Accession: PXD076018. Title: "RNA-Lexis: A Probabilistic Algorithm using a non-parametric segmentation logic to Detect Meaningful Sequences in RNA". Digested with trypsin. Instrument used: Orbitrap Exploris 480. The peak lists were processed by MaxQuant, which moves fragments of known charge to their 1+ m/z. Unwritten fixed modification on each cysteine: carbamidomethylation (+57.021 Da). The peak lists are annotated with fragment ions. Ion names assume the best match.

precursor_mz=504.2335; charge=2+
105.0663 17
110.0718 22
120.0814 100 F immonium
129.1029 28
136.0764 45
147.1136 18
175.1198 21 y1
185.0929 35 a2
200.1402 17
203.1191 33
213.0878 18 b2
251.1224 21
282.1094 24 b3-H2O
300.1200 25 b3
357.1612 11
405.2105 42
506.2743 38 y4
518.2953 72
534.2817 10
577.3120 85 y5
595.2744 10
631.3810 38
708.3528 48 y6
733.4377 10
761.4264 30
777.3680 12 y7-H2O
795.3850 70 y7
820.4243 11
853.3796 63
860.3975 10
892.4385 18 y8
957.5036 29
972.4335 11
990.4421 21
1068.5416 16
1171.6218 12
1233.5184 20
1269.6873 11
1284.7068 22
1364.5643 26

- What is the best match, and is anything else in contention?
  DPSMASFPR
ID confidence: 0.99